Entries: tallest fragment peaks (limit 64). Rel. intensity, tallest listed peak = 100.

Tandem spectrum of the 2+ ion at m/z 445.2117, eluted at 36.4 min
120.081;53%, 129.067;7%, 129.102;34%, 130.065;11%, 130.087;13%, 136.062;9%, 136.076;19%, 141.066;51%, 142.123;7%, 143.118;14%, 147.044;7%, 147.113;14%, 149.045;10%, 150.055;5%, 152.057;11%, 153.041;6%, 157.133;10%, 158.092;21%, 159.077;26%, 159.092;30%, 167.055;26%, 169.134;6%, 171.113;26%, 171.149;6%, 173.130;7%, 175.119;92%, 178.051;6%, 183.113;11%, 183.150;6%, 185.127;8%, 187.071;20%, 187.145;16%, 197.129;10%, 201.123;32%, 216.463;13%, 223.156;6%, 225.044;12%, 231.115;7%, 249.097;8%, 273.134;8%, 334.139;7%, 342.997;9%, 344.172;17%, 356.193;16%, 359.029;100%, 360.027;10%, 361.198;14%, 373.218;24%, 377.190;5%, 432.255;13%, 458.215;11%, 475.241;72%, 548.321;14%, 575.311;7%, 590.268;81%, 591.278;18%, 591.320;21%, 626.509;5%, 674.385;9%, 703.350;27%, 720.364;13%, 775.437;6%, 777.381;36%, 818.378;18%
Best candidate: ADIDNWR
Estimated confidence: very strong, 99%
Molecular formula: C38H56N12O13; Theoretical neutral mass: 888.4090 Da; Matched intensity: 35%; Cleavages seen: 6 of 6; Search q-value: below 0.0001; From protein: Glucose-6-phosphate 1-dehydrogenase (zwf, B4EVU4); Position in protein: 321-327; Taxon: Proteus mirabilis; Measured neutral mass: 888.409 Da
Ion assignments:
y1	175.119
y4	590.268
y3	475.241
imm(W)	159.092
y5	703.350
a2	159.077
y1-17	158.092
b2	187.071
y6	818.378
y2-17	344.172
y2	361.198
y3-17	458.215

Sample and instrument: Species listed for the study: Candida albicans and Proteus mirabilis HI4320. Sample conditions: strain: HI4320; medium: KBM cell culture medium; treatment: none (unconditioned medium); time: 5 h. Digestion was done with trypsin. MS instrument: Q Exactive HF.